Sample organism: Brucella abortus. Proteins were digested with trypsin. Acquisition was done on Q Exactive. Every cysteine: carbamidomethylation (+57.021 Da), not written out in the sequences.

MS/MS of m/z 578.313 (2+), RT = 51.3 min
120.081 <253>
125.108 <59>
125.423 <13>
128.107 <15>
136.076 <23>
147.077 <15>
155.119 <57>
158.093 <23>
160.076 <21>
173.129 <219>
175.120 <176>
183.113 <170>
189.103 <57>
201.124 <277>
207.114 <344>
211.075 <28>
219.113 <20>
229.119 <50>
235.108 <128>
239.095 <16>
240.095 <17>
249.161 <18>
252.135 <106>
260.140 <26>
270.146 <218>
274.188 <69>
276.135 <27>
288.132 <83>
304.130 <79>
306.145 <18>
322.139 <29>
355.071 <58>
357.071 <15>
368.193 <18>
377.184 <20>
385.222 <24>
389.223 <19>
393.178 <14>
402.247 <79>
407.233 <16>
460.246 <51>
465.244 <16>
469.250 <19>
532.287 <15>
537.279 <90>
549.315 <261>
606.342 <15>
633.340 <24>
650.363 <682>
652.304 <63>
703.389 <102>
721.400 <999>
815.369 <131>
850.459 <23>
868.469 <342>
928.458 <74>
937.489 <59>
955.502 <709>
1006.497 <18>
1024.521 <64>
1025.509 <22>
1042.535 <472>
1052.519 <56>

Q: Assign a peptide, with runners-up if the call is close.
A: LSSFATFQVR - 99%

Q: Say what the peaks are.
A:
- imm F, 120.081
- y1-NH3+, 158.093
- a2+, 173.129
- y1+, 175.120
- b2-H2O+, 183.113
- b2+, 201.124
- internal-SF-CO, 207.114
- internal-FA, 219.113
- internal-SF, 235.108
- b3-H2O+, 270.146
- y2+, 274.188
- internal-FQ, 276.135
- internal-SSF-H2O, 304.130
- internal-SFA, 306.145
- internal-SSF, 322.139
- internal-TFQ, 377.184
- y3-NH3+, 385.222
- internal-SSFA, 393.178
- y3+, 402.247
- y8-H2O++, 469.250
- y4-NH3+, 532.287
- y4+, 549.315
- y5-NH3+, 633.340
- y5+, 650.363
- y6-H2O+, 703.389
- y6+, 721.400
- y7-H2O+, 850.459
- y7+, 868.469
- y8-H2O+, 937.489
- y8+, 955.502
- y9-H2O+, 1024.521
- y9-NH3+, 1025.509
- y9+, 1042.535

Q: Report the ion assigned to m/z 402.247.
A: The ion y3+ gives the peak at m/z 402.247; it corresponds to the last 3 residues (QVR), charge 1+.

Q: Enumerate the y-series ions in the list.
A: y1, y2, y3, y4, y5, y6, y7, y8 and y9.